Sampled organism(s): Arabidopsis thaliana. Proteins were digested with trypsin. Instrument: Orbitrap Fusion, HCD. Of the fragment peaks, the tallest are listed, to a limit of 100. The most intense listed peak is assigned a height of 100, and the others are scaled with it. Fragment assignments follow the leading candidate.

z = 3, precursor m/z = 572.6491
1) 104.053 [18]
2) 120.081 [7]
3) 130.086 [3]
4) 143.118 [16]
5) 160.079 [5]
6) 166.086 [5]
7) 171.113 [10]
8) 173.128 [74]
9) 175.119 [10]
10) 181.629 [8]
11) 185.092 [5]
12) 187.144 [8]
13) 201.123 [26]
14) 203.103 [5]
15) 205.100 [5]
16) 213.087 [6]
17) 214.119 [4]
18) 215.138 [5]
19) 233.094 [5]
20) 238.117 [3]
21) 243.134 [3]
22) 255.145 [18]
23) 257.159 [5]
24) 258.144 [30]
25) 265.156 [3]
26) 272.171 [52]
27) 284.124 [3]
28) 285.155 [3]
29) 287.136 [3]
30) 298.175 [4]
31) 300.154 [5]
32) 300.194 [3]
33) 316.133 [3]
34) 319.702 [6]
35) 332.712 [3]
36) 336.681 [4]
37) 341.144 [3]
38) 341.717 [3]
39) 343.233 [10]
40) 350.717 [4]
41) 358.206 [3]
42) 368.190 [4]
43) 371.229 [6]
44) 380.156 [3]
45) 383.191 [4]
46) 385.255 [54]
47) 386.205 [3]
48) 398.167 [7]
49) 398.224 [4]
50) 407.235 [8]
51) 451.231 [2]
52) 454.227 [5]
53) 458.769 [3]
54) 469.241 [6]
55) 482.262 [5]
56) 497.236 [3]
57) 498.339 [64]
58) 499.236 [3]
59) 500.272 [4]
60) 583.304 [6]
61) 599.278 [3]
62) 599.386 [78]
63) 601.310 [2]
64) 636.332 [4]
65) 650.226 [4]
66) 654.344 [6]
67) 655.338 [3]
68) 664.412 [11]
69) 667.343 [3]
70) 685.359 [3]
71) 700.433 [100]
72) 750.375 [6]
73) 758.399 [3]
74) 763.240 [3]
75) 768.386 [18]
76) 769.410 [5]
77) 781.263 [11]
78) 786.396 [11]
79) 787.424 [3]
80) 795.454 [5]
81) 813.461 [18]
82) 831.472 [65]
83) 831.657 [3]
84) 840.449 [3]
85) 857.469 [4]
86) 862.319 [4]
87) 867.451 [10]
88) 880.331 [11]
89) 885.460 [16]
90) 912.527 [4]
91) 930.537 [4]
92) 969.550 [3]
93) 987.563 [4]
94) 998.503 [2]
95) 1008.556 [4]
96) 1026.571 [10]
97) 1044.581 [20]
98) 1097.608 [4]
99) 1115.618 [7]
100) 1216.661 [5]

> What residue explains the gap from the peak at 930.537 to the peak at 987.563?
The interval measures 57.026 and matches glycine (G), residue mass 57.021.

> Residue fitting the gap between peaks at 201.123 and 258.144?
The separation is 57.021, consistent with glycine (G) at residue mass 57.021.

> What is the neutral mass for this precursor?
1714.925 Da, calculated as (m/z − 1.00728) × 3.

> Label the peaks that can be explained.
y1 +R = 175.119, y2 +P = 272.171, y3 +I = 385.255, y4 +L = 498.339, y5 +T = 599.386, y5 2+ = 300.194, y6 +T = 700.433, y6 2+ = 350.717, y7 +M = 831.472, y8 +V = 930.537, y9 +G = 987.563, y10 +G = 1044.581, y11 +A = 1115.618, y12 +T = 1216.661, b2 +SL = 201.123, b3 +G = 258.144, b4 +L = 371.229, b5 +E = 500.272, b6 +T = 601.310, b9 +AGG = 786.396, b10 +V = 885.460, y2-NH3 = 255.145, y6-H2O 2+ = 341.717, y7-H2O = 813.461, y7-H2O 2+ = 407.235, y8-H2O = 912.527, y9-H2O = 969.550, y10-H2O = 1026.571, y11-H2O = 1097.608, b5-H2O = 482.262, b6-H2O = 583.304, b7-H2O = 654.344, b9-H2O = 768.386, b10-H2O = 867.451, b11-H2O = 998.503, a2 = 173.128, a4 = 343.233, a9 = 758.399, a10 = 857.469, int(LG-CO) = 143.118, int(LG) = 171.113, int(TT-H2O) = 185.092, int(TL-CO) = 187.144, int(TT) = 203.103, int(MT-CO) = 205.100, int(GGV) = 214.119, int(TL) = 215.138, int(MT) = 233.094, int(LE) = 243.134, int(AGGV) = 285.155, int(TAGG) = 287.136, int(GLE) = 300.154, immonium M = 104.053

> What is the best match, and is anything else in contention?
* SLGLETAGGVMTTLIPR 99%